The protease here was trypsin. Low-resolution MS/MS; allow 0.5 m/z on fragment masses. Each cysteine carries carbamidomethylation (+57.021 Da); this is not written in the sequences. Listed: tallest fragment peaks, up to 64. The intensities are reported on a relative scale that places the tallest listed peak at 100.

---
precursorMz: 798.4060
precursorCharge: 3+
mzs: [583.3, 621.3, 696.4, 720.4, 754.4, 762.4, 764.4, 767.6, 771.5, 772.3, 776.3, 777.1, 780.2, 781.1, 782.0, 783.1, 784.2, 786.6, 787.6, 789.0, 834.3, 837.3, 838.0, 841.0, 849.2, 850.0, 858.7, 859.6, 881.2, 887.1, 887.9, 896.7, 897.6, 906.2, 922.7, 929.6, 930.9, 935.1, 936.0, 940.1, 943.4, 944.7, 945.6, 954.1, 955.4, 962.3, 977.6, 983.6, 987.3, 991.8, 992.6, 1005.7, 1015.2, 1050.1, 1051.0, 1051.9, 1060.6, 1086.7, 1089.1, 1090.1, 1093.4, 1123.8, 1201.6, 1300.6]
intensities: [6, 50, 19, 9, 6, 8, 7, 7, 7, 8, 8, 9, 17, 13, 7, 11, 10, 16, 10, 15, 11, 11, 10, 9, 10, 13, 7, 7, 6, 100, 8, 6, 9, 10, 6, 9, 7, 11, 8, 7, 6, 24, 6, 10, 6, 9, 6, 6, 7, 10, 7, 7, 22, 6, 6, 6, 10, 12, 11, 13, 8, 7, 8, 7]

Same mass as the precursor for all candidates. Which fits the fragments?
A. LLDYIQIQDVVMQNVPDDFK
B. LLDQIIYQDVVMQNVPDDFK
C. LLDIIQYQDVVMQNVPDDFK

B, which is LLDQIIYQDVVMQNVPDDFK.

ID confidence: 0.99
Ion assignments:
| m/z | ion |
|---|---|
| 887.1 | b15^2+ |
| 621.3 | y5 |
| 696.4 | b6 |
| 834.3 | y7 |
| 837.3 | b14^2+ |
| 906.2 | y15^2+ |
| 849.2 | y14^2+ |
| 962.3 | y8 or y16^2+ |
| 720.4 | y6 |
| 1093.4 | y9 |
| 1201.6 | b10 |
| 1300.6 | b11 |
| 583.3 | b5 |